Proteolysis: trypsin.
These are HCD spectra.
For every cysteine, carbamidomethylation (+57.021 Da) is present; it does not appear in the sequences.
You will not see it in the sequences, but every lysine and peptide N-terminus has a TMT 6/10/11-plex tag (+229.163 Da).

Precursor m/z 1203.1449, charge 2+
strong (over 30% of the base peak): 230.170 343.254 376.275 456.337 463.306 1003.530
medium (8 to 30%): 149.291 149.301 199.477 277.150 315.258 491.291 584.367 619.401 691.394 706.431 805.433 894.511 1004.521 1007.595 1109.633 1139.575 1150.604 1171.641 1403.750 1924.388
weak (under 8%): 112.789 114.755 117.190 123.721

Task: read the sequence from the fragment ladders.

From precursor m/z 1203.1449 and charge 2+, the neutral mass comes to 2404.275 Da.

y ions in order from the C-terminus, measured from water plus a proton (19.018):
y1 376.275: +357.257 = K(+229.16)
y2 463.306: +87.031 = S
y4 691.394: +228.088 = maybe M + P, or N + N; order not shown
y5 805.433: +114.039 = N
y7 1003.530: +198.097 = maybe P + T; order not shown
y8 1150.604: +147.074 = F
Delta (MH+ - last y): 1254.68 = unidentified residues

b ladder (N-terminus first), start = proton (1.007):
b1 343.254: +342.247 = L/I with the terminal +229.16
b2 456.337: +113.083 = L/I
b3 619.401: +163.064 = Y
b4 706.431: +87.030 = S
b6 894.511: +188.080 = maybe G + M, or S + T; order not shown
b7 1007.595: +113.084 = L/I

Joining the ladders at b 1007.595 and y 1150.604: 248.09 = maybe M(+15.99) + T; order not shown

Result: LLYS<gap 188.080>L<gap 248.09>F<gap 198.097>N<gap 228.088>SK, incomplete where a mass is shown. I and L are not distinguished.

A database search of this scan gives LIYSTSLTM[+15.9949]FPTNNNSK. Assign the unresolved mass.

188.080 Da is TS, whose residues add up to 188.080.
248.09 Da is TM[+15.9949], whose residues add up to 248.083.
198.097 Da is PT, whose residues add up to 198.100.
228.088 Da is NN, whose residues add up to 228.086.
The peptide's calculated mass is 2404.271 Da.

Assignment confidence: high
Identified fragments:
mz,ion
230.170,tag ion
315.258,a1
343.254,b1
376.275,y1
456.337,b2
463.306,y2
619.401,b3
691.394,y4
706.431,b4
805.433,y5
894.511,b6
1003.530,y7
1007.595,b7
1150.604,y8